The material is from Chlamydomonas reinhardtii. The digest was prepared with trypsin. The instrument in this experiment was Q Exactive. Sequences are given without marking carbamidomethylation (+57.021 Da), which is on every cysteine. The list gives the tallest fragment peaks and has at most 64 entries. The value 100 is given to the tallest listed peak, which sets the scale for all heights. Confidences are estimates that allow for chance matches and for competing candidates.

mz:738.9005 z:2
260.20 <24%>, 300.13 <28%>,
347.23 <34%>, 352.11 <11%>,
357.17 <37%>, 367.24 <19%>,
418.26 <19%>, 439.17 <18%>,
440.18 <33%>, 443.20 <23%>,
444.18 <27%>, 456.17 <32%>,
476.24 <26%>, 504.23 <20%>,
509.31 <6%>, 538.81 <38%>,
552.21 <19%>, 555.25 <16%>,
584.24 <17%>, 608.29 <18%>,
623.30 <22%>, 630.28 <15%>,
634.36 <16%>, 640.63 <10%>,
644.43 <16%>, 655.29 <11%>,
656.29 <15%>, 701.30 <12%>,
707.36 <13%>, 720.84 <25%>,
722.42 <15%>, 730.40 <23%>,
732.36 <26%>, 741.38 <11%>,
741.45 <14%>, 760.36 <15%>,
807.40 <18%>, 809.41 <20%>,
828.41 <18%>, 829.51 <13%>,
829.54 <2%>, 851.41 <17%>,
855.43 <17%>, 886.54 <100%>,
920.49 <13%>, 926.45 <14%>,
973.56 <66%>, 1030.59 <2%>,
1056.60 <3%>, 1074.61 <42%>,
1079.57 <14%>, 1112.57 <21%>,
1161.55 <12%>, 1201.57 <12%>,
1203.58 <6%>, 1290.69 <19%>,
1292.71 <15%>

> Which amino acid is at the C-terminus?
Residue: lysine (K).

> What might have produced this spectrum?
SVSETSGANLLASLK
Estimated confidence: near certain
Other candidates: none found

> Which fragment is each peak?
260.20	y2
347.23	y3
418.26	y4
504.23	b5
630.28	b7-H2O
644.43	y6
701.30	b8-H2O
730.40	precursor-NH3++
741.45	y7-NH3
829.51	y8
886.54	y9
973.56	y10
1056.60	y11-H2O
1074.61	y11
1112.57	b12-H2O
1290.69	y13

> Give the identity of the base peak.
Peak at m/z 886.54, assigned y9: the last 9 residues (GANLLASLK), charge 1+.